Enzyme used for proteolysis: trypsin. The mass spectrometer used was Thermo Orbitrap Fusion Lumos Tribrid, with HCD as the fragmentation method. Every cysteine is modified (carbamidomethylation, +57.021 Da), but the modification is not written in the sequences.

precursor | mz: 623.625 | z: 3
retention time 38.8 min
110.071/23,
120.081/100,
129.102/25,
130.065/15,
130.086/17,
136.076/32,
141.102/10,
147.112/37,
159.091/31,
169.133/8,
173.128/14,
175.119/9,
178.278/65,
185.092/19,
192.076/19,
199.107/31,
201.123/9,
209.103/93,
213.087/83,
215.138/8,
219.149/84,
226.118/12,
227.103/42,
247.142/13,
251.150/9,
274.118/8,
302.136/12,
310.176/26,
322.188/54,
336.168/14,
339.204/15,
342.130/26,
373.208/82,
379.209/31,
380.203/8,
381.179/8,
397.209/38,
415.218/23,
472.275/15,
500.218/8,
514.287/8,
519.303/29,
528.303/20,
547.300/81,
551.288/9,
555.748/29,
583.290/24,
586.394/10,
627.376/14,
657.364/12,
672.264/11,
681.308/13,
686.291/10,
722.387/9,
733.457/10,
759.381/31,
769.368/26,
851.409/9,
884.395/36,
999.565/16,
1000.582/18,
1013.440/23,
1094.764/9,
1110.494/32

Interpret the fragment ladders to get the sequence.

The precursor is at m/z 623.625, its charge is 3+, and its neutral mass is 1867.853 Da.

y ladder (C-terminus first), start = water + proton (19.018):
y1 147.112: +128.094 = K
y2 310.176: +163.064 = Y
y3 397.209: +87.033 = S
y4 583.290: +186.081 = W
y5 769.368: +186.078 = W
y6 884.395: +115.027 = D
y7 1013.440: +129.045 = E
y8 1110.494: +97.054 = P
Delta mass, final y ion to intact peptide (MH+): 758.37 = a gap, not read here

Series: b; read from: N-terminus; start: a proton (1.007):
b2 209.103: +208.096 = a gap, perhaps A + H
b3 322.188: +113.085 = L/I
b4 379.209: +57.021 = G
b6 547.300: +168.091 = a gap, perhaps A + P
b8 759.381: +212.081 = a gap, perhaps D + P

That gives <gap 208.096>LG<gap 168.091><gap 212.081>PEDWWSYK; these steps do not settle the rest. L = Leu or Ile.

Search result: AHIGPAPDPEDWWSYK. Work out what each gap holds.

Gap 208.096 -> AH (208.096)
Gap 168.091 -> PA (168.090)
Gap 212.081 -> PD (212.080)
Whole peptide: calculated 1867.853 Da, measured 1867.853.

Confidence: confident
Ions assigned: {"110.07": "imm. H", "129.10": "y1-H2O", "130.09": "y1-NH3", "136.08": "imm. Y", "147.11": "y1", "159.09": "imm. W", "185.09": "internal PD-CO", "199.11": "y3 2+", "209.10": "b2", "213.09": "internal PD", "226.12": "internal GPA", "227.10": "internal PE", "251.15": "internal HI", "274.12": "internal WS", "310.18": "y2", "322.19": "b3", "339.20": "internal IGPA", "342.13": "internal DPE", "379.21": "b4", "381.18": "internal PAPD", "397.21": "y3", "519.30": "a6", "547.30": "b6", "555.75": "y8 2+", "583.29": "y4", "759.38": "b8", "769.37": "y5", "884.40": "y6", "1013.44": "y7", "1110.49": "y8"}